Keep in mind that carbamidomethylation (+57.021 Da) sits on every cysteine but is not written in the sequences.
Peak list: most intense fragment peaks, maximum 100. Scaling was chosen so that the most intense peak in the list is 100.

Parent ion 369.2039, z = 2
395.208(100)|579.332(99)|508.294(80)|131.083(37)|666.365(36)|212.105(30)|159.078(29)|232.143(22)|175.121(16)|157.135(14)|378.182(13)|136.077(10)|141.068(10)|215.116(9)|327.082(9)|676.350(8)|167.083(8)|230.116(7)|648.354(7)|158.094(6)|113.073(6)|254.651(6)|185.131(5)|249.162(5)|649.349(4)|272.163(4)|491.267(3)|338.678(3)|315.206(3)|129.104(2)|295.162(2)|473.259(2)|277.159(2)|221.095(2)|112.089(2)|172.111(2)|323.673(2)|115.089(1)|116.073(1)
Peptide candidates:
1. ASALYGR	99%
Modified residues: none
Molecular formula: C32H52N10O10
Monoisotopic mass: 736.3868 Da
Error: +8.7 ppm
Share of listed intensity explained: 91%
Cleavages seen: 6 of 6
Source protein: Mitochondrial import receptor subunit TOM34 (TOMM34, Q15785)
Residues: 28-34
Stretches of unproven order: none
Fragment ions: Imm-R-NH3 at 112.089, a2 at 131.083, Imm-Y at 136.077, b2-H2O at 141.068, int. AL-CO at 157.135, y1-NH3 at 158.094, b2 at 159.078, y1 at 175.121, int. AL at 185.131, b3-H2O at 212.105, y2-NH3 at 215.116, int. YG at 221.095, b3 at 230.116, y2 at 232.143, int. LY-CO at 249.162, y4++ at 254.651, int. SAL at 272.163, int. LY at 277.159, y3-NH3 at 378.182, y3 at 395.208, y4-NH3 at 491.267, y4 at 508.294, y5 at 579.332, y6-H2O at 648.354, y6 at 666.365

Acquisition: In terms of species, the sample is from Homo sapiens. Fragmented using HCD.